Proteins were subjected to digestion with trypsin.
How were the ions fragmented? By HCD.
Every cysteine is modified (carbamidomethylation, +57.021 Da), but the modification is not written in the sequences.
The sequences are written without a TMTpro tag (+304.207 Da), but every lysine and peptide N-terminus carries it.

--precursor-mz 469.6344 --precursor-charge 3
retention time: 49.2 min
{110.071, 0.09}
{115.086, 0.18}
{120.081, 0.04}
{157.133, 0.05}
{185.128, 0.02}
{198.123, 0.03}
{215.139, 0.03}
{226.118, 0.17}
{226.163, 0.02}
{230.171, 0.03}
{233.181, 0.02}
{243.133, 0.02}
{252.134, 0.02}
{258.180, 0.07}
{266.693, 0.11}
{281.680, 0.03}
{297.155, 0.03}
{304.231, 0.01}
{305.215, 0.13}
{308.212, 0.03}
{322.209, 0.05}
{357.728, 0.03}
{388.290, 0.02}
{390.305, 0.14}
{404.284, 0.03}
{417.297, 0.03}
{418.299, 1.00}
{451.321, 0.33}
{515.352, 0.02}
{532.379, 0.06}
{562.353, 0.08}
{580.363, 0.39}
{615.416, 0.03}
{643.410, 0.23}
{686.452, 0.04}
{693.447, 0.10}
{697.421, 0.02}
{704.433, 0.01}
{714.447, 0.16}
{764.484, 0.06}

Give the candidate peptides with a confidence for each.
  IPQALEK	very strong, 99%

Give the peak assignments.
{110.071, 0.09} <n/a>
{115.086, 0.18} <n/a>
{120.081, 0.04} <n/a>
{157.133, 0.05} <internal AL-CO>
{185.128, 0.02} <internal AL>
{198.123, 0.03} <internal PQ-CO>
{215.139, 0.03} <internal LE-CO>
{226.118, 0.17} <internal PQ>
{226.163, 0.02} <y1++>
{230.171, 0.03} <n/a>
{233.181, 0.02} <n/a>
{243.133, 0.02} <internal LE>
{252.134, 0.02} <n/a>
{258.180, 0.07} <n/a>
{266.693, 0.11} <n/a>
{281.680, 0.03} <y2-H2O++>
{297.155, 0.03} <internal PQA>
{304.231, 0.01} <n/a>
{305.215, 0.13} <whole tag>
{308.212, 0.03} <n/a>
{322.209, 0.05} <n/a>
{357.728, 0.03} <n/a>
{388.290, 0.02} <n/a>
{390.305, 0.14} <a1>
{404.284, 0.03} <n/a>
{417.297, 0.03} <n/a>
{418.299, 1.00} <b1>
{451.321, 0.33} <y1>
{515.352, 0.02} <b2>
{532.379, 0.06} <n/a>
{562.353, 0.08} <y2-H2O>
{580.363, 0.39} <y2>
{615.416, 0.03} <a3>
{643.410, 0.23} <b3>
{686.452, 0.04} <a4>
{693.447, 0.10} <y3>
{697.421, 0.02} <b4-NH3>
{704.433, 0.01} <n/a>
{714.447, 0.16} <b4>
{764.484, 0.06} <y4>

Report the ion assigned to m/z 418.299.
m/z 418.299 is identified as b1, representing the first residue (I), charge 1+.